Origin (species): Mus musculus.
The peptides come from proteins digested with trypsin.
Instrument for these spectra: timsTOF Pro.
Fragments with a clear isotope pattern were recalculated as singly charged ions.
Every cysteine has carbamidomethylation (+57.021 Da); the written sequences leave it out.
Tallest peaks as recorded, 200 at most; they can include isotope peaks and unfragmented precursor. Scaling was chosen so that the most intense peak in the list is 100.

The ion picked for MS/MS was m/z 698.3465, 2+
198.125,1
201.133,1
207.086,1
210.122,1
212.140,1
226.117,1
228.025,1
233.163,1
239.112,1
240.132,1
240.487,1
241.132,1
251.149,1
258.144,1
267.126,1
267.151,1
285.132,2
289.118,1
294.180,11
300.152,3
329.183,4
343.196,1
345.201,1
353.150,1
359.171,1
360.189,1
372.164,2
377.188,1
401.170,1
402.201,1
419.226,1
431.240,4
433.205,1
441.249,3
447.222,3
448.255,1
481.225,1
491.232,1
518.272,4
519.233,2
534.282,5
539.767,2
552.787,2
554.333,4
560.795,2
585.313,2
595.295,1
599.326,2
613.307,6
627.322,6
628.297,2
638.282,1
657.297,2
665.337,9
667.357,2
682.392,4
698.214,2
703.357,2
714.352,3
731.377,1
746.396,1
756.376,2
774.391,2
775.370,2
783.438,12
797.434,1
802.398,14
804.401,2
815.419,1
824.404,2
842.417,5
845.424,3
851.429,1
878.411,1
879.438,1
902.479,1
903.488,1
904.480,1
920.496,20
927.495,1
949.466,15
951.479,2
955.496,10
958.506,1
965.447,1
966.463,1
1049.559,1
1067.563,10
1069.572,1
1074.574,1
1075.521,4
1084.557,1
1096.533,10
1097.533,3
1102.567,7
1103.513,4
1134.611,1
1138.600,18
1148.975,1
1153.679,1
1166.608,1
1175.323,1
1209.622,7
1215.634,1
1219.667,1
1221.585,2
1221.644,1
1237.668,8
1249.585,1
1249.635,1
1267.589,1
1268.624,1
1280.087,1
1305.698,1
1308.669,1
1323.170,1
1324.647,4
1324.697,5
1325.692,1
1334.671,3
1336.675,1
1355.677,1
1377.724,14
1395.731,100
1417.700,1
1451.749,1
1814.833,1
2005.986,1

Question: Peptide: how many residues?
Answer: Residues: 11.

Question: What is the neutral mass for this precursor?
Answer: Taking the proton mass 1.00728 off the m/z and then multiplying by 2 gives 1394.678 Da.

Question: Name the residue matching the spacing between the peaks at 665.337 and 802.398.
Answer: The residue mass of histidine (H) is 137.059, which matches the gap of 137.061.

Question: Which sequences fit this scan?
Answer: ADIFFHFSHFK (0.99)

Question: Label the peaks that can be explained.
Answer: 294.180 y_2+ +FK; 431.240 y_3+ +H; 518.272 y_4+ +S; 665.337 y_5+ +F; 802.398 y_6+ +H; 949.466 y_7+ +F; 1096.533 y_8+ +F; 1209.622 y_9+ +I; 1324.647 y_10+ +D; 300.152 b_3+ +ADI; 447.222 b_4+ +F; 878.411 b_7+ +FHF; 965.447 b_8+ +S; 1249.585 b_10+ +HF; 539.767 y_8-H2O++; 419.226 a_4+; 1221.585 a_10+; 372.164 int(HFS); 519.233 int(FHFS); 1097.533 y_8+ isotope